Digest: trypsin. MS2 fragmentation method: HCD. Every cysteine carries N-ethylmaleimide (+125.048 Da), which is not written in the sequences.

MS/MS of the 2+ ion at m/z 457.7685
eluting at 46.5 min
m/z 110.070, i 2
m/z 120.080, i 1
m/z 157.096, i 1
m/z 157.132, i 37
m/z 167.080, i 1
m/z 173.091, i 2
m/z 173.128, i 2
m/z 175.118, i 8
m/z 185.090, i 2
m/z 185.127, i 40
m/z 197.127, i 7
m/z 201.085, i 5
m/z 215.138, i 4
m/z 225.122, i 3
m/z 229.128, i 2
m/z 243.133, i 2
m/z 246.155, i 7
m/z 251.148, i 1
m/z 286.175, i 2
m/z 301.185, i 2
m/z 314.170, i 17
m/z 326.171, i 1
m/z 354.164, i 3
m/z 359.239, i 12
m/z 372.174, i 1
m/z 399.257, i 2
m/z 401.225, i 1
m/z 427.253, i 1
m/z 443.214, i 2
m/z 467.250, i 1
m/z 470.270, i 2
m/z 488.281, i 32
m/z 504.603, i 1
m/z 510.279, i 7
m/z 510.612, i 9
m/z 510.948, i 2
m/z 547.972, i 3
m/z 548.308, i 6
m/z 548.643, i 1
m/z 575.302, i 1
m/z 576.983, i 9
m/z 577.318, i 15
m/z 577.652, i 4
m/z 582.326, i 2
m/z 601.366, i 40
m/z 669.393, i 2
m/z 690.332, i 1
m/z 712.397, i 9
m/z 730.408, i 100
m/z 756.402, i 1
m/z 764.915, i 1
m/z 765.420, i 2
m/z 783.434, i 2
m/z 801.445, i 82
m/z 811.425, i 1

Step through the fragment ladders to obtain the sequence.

Given a precursor m/z of 457.7685 and a charge of 2+, the neutral mass equals 913.522 Da.

y series, C-terminal end first, starting from the mass of water plus a proton (19.018):
y1 175.118: +156.100 = R
y2 246.155: +71.037 = A
y3 359.239: +113.084 = L/I
y4 488.281: +129.042 = E
y5 601.366: +113.085 = L/I
y6 730.408: +129.042 = E
y7 801.445: +71.037 = A
Taking the last y ion from MH+ leaves 113.08 = L/I

b series, reading in from the N-terminus, initial value a proton (1.007):
b2 185.127: +184.120 = a mass that would fit A + L/I
b3 314.170: +129.043 = E
b4 427.253: +113.083 = L/I

The matched sequence, IAEIELAR, has a theoretical mass of 913.523 Da. These steps cannot tell L from I.

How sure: 99%
Explained peaks: a2 at 157.13 | internal AE-CO at 173.09 | y1 at 175.12 | b2 at 185.13 | internal AE at 201.09 | internal EI-CO at 215.14 | internal EI-H2O at 225.12 | y2-NH3 at 229.13 | internal EI at 243.13 | y2 at 246.16 | a3 at 286.18 | y5²⁺ at 301.19 | b3 at 314.17 | internal EIE-H2O at 354.16 | y3 at 359.24 | internal EIE at 372.17 | a4 at 399.26 | y7²⁺ at 401.23 | b4 at 427.25 | internal AEIE at 443.21 | y4-H2O at 470.27 | y4 at 488.28 | y5 at 601.37 | y6-H2O at 712.40 | y6 at 730.41 | y7-H2O at 783.43 | y7 at 801.45